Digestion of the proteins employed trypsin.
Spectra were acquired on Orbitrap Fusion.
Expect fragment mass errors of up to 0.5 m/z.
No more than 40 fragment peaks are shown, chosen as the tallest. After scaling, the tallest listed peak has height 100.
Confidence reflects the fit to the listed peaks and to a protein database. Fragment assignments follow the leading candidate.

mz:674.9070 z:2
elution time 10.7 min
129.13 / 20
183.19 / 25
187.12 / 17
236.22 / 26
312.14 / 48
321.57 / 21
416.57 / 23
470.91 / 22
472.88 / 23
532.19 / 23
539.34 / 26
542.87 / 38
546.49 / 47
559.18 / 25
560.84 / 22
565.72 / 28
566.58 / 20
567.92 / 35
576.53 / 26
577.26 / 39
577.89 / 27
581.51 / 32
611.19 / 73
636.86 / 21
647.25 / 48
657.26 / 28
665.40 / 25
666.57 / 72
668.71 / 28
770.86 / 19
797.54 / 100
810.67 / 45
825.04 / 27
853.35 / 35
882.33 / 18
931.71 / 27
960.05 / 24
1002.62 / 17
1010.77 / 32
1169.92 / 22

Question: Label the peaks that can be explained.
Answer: 312.14 y2, 668.71 y5, 1010.77 y8, 611.19 y10^2, 321.57 b3-H2O

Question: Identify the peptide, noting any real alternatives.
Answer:
1. KPIKLTQVEHR	98%